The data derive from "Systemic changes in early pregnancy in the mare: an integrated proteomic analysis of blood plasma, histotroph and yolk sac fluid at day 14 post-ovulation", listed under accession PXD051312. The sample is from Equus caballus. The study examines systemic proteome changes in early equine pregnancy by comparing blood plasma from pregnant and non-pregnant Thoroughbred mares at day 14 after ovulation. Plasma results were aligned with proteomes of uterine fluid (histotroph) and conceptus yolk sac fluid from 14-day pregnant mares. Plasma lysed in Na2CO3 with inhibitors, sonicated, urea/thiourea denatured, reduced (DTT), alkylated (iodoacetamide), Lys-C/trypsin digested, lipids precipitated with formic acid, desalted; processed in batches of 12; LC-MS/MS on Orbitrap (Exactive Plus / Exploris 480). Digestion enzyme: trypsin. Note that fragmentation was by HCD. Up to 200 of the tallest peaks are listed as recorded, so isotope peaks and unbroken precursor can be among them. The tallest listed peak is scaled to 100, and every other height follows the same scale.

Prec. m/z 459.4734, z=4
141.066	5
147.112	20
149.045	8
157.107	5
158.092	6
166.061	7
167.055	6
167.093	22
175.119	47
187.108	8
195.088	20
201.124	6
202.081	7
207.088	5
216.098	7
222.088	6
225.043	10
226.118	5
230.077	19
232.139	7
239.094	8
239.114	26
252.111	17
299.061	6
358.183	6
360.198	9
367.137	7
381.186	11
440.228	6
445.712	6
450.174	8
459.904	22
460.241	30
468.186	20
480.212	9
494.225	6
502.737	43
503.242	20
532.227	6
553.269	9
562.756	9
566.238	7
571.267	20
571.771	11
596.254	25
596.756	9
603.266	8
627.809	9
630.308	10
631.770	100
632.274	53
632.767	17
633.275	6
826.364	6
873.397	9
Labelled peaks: 175.119 y1, 232.139 y2, 360.198 y3, 445.712 y7²⁺, 502.737 y8²⁺, 571.267 y9²⁺, 381.186 y9³⁺, 627.809 y10²⁺, 239.114 b2, 468.186 b4, 157.107 y1-H2O, 158.092 y1-NH3, 630.308 y5-NH3, 873.397 y7-NH3, 494.225 y8-NH3²⁺, 562.756 y9-NH3²⁺, 450.174 b4-H2O, 367.137 internal HND, 503.242 y8²⁺ iso1, 571.771 y9²⁺ iso1
Shortlist: {"THNDIIHNENMRQGR": "99%"}
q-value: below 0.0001; From protein: Ezrin (EZR, F7BPT4); Residues: 626-640; Organism: Equus caballus